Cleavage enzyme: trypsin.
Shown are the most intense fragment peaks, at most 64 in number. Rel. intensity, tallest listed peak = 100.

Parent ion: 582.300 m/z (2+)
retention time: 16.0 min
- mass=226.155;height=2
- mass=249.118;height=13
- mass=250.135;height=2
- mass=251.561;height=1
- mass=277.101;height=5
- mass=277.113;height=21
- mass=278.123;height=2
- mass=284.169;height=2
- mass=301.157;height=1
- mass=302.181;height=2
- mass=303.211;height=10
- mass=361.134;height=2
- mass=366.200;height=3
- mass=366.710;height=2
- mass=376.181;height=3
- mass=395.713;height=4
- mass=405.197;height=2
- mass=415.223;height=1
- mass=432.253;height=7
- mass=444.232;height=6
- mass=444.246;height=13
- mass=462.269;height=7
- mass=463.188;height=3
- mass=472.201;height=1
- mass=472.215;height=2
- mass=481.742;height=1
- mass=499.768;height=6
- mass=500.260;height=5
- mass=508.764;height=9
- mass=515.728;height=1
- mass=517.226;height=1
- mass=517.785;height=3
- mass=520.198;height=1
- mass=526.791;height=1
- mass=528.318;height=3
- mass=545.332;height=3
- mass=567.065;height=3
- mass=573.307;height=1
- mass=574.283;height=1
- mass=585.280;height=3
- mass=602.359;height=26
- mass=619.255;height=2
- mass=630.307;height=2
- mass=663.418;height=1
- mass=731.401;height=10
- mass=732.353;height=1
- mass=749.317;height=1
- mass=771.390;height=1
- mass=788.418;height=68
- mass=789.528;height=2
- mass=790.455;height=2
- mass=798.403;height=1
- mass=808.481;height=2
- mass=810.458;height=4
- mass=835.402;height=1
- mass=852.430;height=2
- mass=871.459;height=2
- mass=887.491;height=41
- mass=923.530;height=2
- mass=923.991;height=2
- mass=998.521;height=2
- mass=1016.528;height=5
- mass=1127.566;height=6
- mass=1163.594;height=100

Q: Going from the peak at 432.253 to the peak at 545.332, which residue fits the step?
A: The separation is 113.079, consistent with leucine or isoleucine (L/I) at residue mass 113.084.

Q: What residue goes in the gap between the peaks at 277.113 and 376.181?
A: The spacing of 99.068 matches valine (V), whose residue mass is 99.068.

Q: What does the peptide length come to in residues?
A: It has 10 residues.

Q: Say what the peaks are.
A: a2 249.12, b2 277.11, y2 303.21, y6^2+ 366.20, b3 376.18, y3-17 415.22, y3 432.25, y8^2+ 444.25, y9-18^2+ 499.77, y9-17^2+ 500.26, y9^2+ 508.76, y4-17 528.32, y4 545.33, precursor-18^2+ 573.31, y5 602.36, b6 619.26, y6 731.40, b7 732.35, y7-17 771.39, y7 788.42, y8 887.49, y9-18 998.52, y9 1016.53, precursor 1163.59

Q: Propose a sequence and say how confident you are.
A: FEVGEGIQ[Deamidated]KR
Confidence: 99%

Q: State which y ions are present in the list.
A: y2, y3, y4, y5, y6, y7, y8 and y9.

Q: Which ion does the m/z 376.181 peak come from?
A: m/z 376.181: b3, the first 3 residues (FEV), charge 1+.

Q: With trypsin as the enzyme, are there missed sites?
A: Yes; the enzyme missed 1, after K9.